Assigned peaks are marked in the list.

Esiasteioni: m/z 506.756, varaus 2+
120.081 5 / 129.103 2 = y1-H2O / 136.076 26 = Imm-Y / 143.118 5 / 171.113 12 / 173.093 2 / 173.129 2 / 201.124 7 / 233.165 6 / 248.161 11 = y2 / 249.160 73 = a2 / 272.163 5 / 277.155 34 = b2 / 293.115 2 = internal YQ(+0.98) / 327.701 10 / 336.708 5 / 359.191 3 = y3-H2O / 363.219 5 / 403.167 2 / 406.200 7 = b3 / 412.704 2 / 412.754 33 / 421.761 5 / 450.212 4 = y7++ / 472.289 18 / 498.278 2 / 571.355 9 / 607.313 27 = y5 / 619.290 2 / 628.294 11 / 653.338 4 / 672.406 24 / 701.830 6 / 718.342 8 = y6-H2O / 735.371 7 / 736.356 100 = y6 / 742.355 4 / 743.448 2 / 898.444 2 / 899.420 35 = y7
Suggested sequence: LYQ(+0.98)VMETK
Probability correct: 98%
Calculated monoisotopic mass: 1011.4947 Da
Intensity explained: 63%
Backbone bonds with an ion: 4 of 7
Observed mass: 1011.497 Da
Stretches of unproven order: V4-E6, T7-K8

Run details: Sample source (organism): Homo sapiens. The protease here was trypsin. Spectra were acquired by HCD fragmentation.